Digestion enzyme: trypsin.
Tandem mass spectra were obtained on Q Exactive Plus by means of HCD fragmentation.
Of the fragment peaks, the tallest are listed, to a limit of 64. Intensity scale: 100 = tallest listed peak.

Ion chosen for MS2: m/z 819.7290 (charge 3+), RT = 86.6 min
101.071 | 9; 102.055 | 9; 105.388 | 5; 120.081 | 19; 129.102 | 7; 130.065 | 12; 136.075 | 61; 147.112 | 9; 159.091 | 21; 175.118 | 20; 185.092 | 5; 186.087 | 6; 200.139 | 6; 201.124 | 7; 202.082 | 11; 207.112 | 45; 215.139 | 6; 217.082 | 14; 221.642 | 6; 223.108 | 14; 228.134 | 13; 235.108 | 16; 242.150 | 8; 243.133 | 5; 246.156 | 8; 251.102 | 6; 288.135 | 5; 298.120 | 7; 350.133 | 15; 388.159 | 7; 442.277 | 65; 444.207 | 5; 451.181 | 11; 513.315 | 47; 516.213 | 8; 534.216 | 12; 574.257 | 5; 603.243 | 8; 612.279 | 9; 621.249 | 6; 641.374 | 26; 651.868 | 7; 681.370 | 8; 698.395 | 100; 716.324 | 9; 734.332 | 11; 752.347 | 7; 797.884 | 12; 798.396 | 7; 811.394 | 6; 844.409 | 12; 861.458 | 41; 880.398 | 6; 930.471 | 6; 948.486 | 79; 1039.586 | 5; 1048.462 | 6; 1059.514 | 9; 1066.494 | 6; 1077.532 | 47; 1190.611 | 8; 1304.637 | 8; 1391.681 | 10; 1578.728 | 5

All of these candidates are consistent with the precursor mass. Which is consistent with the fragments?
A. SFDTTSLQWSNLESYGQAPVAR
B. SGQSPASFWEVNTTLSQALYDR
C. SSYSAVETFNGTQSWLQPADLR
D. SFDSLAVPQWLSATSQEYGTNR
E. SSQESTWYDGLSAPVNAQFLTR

Choice A (SFDTTSLQWSNLESYGQAPVAR).

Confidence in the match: confident
Matched peaks: 101.071: imm Q | 102.055: imm E | 120.081: imm F | 136.075: imm Y | 159.091: imm W | 175.118: y1 | 186.087: GQ internal | 200.139: NL-CO internal | 201.124: SL internal | 202.082: SN internal | 207.112: a2 | 215.139: LE-CO internal | 217.082: DT internal | 221.642: y4++ | 223.108: SY-CO internal | 228.134: NL internal | 235.108: b2 | 242.150: LQ internal | 243.133: LE internal | 246.156: y2 | 251.102: SY internal | 350.133: b3 | 388.159: WSN internal | 442.277: y4 | 444.207: SNLE internal | 451.181: b4 | 513.315: y5 | 534.216: b5-H2O | 621.249: b6-H2O | 641.374: y6 | 681.370: y7-NH3 | 698.395: y7 | 734.332: b7-H2O | 752.347: b7 | 844.409: y15-H2O++ | 861.458: y8 | 880.398: b8 | 930.471: y9-H2O | 948.486: y9 | 1048.462: b9-H2O | 1059.514: y10-H2O | 1066.494: b9 | 1077.532: y10 | 1190.611: y11 | 1391.681: y13 | 1578.728: b14-H2O